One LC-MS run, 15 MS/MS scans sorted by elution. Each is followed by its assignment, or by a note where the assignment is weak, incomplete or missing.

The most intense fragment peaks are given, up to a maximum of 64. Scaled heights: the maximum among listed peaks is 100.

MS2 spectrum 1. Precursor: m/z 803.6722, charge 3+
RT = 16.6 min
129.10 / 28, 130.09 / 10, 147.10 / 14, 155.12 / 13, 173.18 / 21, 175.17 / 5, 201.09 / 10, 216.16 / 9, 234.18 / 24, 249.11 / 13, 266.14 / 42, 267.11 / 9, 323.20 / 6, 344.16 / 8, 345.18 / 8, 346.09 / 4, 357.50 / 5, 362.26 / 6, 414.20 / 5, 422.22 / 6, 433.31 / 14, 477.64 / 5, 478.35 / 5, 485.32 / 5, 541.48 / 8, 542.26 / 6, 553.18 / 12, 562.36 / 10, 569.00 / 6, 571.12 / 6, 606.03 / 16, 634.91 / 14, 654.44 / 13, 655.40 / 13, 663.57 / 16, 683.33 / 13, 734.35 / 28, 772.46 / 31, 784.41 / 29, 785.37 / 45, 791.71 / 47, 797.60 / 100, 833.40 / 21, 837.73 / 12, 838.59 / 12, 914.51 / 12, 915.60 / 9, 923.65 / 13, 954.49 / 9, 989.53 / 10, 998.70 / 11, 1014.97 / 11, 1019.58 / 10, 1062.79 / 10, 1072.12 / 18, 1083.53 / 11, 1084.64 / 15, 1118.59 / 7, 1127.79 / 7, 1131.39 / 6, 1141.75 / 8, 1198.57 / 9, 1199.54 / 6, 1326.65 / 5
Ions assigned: no ion series assigned
Proposed sequence: unassigned

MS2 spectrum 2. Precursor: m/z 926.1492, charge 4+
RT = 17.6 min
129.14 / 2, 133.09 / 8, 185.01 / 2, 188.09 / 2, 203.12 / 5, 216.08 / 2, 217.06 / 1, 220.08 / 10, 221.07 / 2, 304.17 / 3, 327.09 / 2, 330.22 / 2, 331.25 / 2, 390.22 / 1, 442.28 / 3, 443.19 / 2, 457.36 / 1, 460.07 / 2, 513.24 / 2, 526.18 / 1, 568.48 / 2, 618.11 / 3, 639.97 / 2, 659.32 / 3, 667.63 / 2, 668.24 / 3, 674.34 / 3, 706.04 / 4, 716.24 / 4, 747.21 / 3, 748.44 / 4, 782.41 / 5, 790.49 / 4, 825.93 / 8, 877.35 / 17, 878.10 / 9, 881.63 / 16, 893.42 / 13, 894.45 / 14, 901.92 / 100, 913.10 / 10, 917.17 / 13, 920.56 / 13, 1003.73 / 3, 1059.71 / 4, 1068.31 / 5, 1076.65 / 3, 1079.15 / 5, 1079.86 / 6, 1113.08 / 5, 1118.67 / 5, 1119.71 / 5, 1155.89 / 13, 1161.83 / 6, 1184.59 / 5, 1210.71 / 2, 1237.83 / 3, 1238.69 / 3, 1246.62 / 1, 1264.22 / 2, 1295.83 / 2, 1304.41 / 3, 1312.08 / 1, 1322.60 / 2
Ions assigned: no ion series assigned
Proposed sequence: no peptide assigned

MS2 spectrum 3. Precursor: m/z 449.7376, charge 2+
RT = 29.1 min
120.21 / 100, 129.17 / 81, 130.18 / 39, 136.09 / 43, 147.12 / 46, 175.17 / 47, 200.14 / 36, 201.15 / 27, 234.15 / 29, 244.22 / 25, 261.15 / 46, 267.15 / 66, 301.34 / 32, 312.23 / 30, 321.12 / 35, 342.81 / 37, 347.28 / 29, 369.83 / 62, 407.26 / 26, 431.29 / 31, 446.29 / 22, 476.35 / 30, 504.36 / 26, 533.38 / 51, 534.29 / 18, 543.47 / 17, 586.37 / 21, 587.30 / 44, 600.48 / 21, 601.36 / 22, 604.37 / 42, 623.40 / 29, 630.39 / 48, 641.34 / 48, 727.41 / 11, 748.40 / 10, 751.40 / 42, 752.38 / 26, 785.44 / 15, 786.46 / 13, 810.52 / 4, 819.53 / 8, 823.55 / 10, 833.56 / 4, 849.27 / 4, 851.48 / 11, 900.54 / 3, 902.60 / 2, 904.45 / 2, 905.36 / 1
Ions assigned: y1-H2O+ at 129.17, y1+ at 147.12, y2+ at 234.15, a2+ at 267.15, y3+ at 347.28, y4+ at 476.35, y5-H2O+ at 586.37, y5+ at 604.37, y6+ at 751.40
Proposed sequence: FFQELSK
Match confidence: confident

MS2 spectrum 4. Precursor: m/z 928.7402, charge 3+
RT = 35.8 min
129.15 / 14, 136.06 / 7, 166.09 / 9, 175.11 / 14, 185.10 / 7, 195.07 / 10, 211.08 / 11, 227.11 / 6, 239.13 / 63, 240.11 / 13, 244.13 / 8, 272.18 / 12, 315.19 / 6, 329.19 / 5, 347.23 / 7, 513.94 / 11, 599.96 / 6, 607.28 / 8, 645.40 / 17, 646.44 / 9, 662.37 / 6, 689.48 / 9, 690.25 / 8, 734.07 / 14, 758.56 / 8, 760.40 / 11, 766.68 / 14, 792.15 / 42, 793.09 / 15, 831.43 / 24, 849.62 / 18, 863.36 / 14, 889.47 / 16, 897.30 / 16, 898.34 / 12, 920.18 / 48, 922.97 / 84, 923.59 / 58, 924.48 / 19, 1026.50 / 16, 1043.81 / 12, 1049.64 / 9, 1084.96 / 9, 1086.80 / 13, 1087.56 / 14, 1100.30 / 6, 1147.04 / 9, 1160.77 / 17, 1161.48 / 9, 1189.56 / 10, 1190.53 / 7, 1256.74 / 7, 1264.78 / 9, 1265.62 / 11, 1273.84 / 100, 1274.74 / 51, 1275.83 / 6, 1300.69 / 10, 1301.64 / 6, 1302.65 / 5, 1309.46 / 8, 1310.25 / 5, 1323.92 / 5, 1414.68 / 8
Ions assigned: imm. Y at 136.06, y1+ at 175.11, a2+ at 211.08, b2+ at 239.13, y2+ at 272.18, y9++ at 513.94, y6+ at 645.40, y6+ iso1 at 646.44, y12++ at 734.07, y7+ at 760.40, y23+++ at 849.62, y8+ at 889.47, prec-H2O+++ at 922.97, y9+ at 1026.50, y19++ at 1043.81, y20++ at 1086.80, y21++ at 1160.77, y10+ at 1189.56, y10+ iso1 at 1190.53, y23-H2O++ at 1264.78, y23++ at 1273.84, b14-H2O+ at 1414.68
Proposed sequence: HTPEFSGGSVFGDNYYHEDGGMKPR
Match confidence: confident

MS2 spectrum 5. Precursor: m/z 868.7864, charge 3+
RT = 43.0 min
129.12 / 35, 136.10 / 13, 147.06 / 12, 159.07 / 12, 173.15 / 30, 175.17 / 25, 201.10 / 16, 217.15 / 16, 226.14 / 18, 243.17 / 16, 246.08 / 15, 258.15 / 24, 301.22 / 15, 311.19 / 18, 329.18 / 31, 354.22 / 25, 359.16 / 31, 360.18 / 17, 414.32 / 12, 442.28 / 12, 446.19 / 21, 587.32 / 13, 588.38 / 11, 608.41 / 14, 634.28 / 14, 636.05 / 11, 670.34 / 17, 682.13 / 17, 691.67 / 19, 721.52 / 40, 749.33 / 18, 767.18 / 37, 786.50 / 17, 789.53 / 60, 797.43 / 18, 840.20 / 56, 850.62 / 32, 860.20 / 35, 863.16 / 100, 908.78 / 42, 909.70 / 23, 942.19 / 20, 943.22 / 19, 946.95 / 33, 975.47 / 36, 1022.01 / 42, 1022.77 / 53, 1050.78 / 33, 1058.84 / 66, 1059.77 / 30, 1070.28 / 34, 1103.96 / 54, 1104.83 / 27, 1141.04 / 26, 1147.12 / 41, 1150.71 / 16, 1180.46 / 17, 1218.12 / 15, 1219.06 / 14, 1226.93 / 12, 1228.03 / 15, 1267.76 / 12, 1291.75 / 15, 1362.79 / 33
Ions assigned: no ion series assigned
Proposed sequence: no confident match

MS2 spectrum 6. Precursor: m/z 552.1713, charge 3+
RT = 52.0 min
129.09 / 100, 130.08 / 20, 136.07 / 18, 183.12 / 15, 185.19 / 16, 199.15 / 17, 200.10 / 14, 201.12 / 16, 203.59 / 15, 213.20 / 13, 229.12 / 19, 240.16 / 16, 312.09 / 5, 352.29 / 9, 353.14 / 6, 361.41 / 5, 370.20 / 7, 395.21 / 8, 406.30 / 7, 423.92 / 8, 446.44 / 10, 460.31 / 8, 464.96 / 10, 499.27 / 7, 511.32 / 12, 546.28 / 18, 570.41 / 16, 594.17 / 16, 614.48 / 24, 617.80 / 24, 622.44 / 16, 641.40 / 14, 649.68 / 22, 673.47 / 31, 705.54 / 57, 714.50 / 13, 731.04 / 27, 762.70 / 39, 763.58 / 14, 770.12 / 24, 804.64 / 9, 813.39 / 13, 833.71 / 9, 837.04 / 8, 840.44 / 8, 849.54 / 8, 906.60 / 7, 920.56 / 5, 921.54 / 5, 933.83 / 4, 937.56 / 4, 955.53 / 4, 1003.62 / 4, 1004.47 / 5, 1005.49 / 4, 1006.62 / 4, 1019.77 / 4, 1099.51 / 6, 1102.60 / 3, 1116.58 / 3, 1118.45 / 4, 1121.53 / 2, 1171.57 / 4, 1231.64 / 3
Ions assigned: no ion series assigned
Proposed sequence: no peptide assigned

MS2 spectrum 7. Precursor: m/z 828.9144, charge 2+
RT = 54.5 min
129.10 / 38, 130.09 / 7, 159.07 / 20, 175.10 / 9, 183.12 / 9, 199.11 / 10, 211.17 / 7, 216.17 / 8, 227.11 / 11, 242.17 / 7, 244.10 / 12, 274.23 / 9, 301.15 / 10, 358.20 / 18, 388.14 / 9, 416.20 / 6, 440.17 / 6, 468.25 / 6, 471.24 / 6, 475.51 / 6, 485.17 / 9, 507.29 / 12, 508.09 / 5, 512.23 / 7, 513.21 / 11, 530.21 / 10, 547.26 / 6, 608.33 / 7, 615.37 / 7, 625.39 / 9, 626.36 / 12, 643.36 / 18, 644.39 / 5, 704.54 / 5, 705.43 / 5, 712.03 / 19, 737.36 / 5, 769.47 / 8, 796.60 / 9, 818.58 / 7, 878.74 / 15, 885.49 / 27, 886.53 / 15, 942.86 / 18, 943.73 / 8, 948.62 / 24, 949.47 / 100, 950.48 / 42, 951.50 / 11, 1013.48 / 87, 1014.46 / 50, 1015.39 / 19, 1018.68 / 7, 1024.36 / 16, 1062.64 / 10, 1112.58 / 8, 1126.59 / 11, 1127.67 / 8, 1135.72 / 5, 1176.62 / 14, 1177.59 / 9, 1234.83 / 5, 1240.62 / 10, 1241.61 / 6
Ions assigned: no ion series assigned
Proposed sequence: unassigned

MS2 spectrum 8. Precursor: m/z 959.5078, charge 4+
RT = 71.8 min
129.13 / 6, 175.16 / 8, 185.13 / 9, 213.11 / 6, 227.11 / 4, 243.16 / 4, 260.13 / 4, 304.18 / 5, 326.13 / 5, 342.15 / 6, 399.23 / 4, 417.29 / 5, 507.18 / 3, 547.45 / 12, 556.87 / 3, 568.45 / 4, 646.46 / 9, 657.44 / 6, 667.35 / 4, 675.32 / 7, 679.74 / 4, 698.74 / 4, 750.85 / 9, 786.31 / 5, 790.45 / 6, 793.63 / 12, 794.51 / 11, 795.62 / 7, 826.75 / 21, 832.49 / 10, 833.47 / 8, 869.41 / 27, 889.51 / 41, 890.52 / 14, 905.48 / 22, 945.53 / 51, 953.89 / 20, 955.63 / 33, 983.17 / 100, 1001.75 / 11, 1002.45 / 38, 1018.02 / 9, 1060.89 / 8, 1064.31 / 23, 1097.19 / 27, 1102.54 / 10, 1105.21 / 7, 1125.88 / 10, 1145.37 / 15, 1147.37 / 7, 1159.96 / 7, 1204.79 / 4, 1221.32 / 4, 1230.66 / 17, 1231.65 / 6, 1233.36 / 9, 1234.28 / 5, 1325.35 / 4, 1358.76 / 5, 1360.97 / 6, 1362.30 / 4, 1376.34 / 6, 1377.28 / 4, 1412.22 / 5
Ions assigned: no ion series assigned
Proposed sequence: no confident match

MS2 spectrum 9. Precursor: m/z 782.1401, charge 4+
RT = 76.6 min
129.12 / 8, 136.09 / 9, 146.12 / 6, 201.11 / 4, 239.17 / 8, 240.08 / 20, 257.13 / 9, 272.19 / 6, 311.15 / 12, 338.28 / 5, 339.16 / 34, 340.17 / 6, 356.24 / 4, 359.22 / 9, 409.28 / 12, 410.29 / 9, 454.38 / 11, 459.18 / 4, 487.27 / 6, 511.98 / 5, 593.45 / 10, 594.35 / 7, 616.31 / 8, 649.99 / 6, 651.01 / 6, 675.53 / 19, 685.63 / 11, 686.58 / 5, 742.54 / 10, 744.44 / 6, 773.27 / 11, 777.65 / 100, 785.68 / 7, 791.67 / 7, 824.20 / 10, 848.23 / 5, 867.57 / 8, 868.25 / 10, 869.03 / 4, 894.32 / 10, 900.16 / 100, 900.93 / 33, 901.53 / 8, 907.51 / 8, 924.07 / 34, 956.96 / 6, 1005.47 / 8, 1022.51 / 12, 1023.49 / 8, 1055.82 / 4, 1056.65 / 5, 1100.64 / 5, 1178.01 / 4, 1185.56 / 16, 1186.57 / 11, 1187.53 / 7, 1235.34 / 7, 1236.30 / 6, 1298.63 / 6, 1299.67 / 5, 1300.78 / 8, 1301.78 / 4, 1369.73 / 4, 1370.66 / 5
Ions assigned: no ion series assigned
Proposed sequence: unassigned

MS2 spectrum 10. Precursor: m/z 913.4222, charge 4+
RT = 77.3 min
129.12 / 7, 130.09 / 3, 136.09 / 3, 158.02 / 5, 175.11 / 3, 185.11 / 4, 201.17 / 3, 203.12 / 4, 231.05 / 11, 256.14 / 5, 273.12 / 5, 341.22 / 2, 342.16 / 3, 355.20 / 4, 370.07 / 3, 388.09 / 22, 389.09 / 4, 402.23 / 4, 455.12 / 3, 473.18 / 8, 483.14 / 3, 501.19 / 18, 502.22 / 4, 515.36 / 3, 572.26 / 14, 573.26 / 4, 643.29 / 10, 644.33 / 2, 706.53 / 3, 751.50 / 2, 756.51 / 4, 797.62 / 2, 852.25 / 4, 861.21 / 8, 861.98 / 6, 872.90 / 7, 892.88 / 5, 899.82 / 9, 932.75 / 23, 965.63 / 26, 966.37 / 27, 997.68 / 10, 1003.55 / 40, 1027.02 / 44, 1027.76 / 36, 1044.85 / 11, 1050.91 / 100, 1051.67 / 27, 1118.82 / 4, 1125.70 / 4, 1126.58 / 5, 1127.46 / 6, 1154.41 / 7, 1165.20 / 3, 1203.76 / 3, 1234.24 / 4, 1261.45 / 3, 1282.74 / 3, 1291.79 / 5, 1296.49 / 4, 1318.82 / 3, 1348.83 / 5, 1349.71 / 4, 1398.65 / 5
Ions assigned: no ion series assigned
Proposed sequence: no confident match

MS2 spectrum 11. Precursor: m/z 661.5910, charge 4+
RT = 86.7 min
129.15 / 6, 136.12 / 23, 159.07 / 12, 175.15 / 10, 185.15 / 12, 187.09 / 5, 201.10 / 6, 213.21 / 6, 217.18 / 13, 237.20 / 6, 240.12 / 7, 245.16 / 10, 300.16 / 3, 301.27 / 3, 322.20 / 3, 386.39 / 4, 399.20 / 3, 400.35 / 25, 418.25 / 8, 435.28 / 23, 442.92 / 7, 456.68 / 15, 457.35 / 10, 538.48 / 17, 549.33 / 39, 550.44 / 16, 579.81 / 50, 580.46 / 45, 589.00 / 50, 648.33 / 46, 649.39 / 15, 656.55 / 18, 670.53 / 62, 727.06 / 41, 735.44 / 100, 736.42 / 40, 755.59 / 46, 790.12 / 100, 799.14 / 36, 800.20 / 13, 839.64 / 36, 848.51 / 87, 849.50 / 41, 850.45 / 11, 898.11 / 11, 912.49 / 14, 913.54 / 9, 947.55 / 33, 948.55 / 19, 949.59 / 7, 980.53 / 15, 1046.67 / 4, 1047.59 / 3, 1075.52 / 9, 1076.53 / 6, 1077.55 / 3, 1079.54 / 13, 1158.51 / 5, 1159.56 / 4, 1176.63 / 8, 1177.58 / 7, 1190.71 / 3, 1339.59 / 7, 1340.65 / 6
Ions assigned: a1+ at 129.15, imm. Y at 136.12, y1+ at 175.15, b6++ at 400.35, y3-NH3+ at 418.25, y3+ at 435.28, b7++ at 456.68, b8++ at 538.48, y4+ at 549.33, y4+ iso1 at 550.44, b9++ at 589.00, y5+ at 648.33, y5+ iso1 at 649.39, b10++ at 670.53, b11++ at 727.06, y6+ at 735.44, y6+ iso1 at 736.42, b12++ at 755.59, b13-H2O++ at 790.12, b13++ at 799.14, b14-H2O++ at 839.64, y7+ at 848.51, y7+ iso1 at 849.50, b15++ at 898.11, b7+ at 912.49, b7+ iso1 at 913.54, y8+ at 947.55, y8+ iso1 at 948.55, y9+ at 1046.67, b8+ at 1075.52, b8+ iso1 at 1076.53, b9-H2O+ at 1158.51, b9+ at 1176.63, b9+ iso1 at 1177.58, y11+ at 1190.71, b10+ at 1339.59, b10+ iso1 at 1340.65
Proposed sequence: RFDHNEIYTYIGSVVISVNPYR with an M+1 precursor
Match confidence: probable

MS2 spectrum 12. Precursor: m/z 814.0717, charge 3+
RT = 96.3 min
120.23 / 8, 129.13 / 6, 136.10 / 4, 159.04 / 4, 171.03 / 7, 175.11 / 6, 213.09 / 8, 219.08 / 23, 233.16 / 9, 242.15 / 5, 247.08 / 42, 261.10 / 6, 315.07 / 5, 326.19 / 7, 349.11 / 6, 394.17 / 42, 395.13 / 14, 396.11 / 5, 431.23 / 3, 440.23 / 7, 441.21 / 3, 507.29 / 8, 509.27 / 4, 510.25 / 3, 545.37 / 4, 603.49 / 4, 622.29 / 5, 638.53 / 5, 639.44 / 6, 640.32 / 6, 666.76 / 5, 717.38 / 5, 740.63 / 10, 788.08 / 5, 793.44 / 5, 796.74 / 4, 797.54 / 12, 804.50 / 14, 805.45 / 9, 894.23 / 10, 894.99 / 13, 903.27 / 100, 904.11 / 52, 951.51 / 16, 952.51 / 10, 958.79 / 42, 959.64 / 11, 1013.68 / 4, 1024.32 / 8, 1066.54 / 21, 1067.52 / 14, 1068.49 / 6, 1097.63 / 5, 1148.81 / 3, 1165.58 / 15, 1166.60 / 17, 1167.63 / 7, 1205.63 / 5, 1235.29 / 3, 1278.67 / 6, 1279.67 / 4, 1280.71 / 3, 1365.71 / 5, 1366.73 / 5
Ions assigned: imm. F at 120.23, y1+ at 175.11, a2+ at 219.08, b2+ at 247.08, b3+ at 394.17, b3+ iso1 at 395.13, y3+ at 431.23, b4+ at 507.29, y4+ at 545.37, y6+ at 717.38, y13++ at 740.63, y7+ at 804.50, y7+ iso1 at 805.45, y16-H2O++ at 894.23, y16++ at 903.27, y8+ at 951.51, y8+ iso1 at 952.51, y9+ at 1066.54, y9+ iso1 at 1067.52, y10+ at 1165.58, y11+ at 1278.67, y11+ iso1 at 1279.67, y12+ at 1365.71, y12+ iso1 at 1366.73
Proposed sequence: DMFLQPDLNSLVDFSTANQKR with an M+1 precursor
Match confidence: probable

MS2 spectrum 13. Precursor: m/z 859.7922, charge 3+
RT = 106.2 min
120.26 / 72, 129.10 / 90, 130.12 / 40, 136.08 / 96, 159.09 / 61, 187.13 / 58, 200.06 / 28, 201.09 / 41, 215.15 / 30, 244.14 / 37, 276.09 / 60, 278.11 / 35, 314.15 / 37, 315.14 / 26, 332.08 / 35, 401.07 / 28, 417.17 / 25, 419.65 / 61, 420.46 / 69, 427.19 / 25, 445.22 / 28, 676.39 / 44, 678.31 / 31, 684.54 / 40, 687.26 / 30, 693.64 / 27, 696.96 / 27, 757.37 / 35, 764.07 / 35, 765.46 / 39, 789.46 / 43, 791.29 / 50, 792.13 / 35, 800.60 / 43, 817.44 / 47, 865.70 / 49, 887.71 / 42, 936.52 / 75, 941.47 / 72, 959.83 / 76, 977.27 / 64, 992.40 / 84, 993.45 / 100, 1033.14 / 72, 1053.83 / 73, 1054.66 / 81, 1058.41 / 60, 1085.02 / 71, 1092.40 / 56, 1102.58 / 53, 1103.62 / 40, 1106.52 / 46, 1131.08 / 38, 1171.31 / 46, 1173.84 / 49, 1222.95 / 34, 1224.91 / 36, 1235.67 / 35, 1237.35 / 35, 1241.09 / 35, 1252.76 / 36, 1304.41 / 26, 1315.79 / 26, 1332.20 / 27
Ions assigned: no ion series assigned
Proposed sequence: unassigned

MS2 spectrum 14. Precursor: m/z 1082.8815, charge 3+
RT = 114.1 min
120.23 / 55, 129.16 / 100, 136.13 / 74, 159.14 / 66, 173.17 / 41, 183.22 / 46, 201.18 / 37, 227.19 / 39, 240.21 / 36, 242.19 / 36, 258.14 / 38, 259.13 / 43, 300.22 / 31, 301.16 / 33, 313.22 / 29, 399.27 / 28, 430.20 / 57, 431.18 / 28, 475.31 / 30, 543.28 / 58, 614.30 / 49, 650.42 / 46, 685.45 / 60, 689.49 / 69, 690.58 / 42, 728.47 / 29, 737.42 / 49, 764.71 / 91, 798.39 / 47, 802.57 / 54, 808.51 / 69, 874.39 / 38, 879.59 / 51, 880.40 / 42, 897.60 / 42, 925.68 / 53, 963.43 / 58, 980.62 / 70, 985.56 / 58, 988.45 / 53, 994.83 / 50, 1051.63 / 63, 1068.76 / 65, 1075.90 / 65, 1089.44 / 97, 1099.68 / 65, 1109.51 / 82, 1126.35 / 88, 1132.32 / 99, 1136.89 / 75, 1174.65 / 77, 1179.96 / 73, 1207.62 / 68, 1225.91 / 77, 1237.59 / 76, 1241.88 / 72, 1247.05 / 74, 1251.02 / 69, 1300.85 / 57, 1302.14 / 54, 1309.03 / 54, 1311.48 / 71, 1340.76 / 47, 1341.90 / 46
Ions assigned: no ion series assigned
Proposed sequence: none found

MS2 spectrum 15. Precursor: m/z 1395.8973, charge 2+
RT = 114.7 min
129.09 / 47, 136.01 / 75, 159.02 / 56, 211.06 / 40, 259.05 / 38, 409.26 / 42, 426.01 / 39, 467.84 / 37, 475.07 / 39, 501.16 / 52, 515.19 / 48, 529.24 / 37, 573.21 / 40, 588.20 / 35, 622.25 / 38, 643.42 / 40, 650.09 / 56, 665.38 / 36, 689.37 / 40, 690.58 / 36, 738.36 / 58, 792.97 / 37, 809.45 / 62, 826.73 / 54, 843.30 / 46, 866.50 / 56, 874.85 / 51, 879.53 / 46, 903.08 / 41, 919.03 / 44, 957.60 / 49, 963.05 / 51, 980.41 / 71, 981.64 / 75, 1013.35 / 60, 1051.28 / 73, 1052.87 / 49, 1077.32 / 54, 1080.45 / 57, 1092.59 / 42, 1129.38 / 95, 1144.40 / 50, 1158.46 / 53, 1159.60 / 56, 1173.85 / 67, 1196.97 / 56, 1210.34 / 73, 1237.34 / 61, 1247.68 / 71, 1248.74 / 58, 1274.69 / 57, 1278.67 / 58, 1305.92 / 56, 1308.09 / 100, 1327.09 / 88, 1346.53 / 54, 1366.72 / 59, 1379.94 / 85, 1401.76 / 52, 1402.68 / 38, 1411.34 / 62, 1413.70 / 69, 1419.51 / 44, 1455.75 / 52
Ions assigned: no ion series assigned
Proposed sequence: none found

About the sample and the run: Taxonomy: Mus musculus. Nuclear extracts, anti-FLAG M2 magnetic bead IP, on-bead trypsin/LysC digestion, C18 StageTip desalting; nano-LC on 50 cm C18 column, 100 min gradient, Orbitrap Fusion with HCD fragmentation and ion trap MS2; label-free quantification. Sample details: strain: TX1072 female embryonic stem cell line or derived clone; material: embryonic stem cell nuclear extract; extract: anti-FLAG immunoprecipitation, on-bead digest. Cleavage enzyme: trypsin. Acquisition: HCD on Orbitrap Fusion. Fragments were measured at unit resolution, so match them within 0.5 m/z.